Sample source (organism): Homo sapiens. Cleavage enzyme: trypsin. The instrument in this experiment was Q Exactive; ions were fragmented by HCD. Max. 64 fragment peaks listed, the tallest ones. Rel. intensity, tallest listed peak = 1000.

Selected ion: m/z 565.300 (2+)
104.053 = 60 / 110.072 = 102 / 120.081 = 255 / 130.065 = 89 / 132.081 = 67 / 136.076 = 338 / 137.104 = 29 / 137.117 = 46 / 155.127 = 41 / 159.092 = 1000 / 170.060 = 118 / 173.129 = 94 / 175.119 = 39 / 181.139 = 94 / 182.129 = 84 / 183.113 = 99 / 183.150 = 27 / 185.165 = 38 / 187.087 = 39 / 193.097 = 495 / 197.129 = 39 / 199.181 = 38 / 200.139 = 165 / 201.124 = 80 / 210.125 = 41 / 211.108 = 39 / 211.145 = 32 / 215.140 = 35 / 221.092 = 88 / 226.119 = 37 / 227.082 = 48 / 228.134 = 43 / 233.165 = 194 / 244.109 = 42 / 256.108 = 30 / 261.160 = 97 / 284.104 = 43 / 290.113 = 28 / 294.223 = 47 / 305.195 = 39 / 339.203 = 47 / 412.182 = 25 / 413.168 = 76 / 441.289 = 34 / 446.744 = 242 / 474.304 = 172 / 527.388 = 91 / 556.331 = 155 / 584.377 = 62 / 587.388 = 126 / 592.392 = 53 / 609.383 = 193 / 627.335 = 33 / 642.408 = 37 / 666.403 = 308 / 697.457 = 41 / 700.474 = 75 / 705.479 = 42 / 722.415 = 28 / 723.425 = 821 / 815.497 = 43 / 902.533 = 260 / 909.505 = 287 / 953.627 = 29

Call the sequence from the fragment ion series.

From precursor m/z 565.300 and charge 2+, the neutral mass comes to 1128.585 Da.

y series (read from the C-terminus; start 19.018, water plus a proton):
y1 181.139: +162.121 = R(+6.02)
y2 294.223: +113.084 = L/I
y3 441.289: +147.066 = F
y5 609.383: +168.094 = a gap (could be A + P, in either order)
y6 666.403: +57.020 = G
y7 723.425: +57.022 = G
y8 909.505: +186.080 = W
Intact peptide (MH+) less the final y ion: 220.09 = a gap (could be G + Y, in either order)

Putting the steps together: [220.09]WGG[168.094]FLR(+6). This is not a full sequence. Mass does not tell L from I, so L stands for either.

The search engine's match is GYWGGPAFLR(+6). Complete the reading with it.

- GY: calculated 220.085, observed 220.09
- PA: calculated 168.090, observed 168.094
The peptide's calculated mass is 1128.581 Da.

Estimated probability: 0.99
Explained peaks: {"F immonium": 120.081, "Y immonium": 136.076, "W immonium": 159.092, "y1": 181.139, "a2": 193.097, "b2": 221.092, "int GPA": 226.119, "int FL-CO": 233.165, "int WG": 244.109, "int FL": 261.160, "y2": 294.223, "y5++": 305.195, "y3": 441.289, "y8-NH3++": 446.744, "y5": 609.383, "y6": 666.403, "y7": 723.425, "y8": 909.505}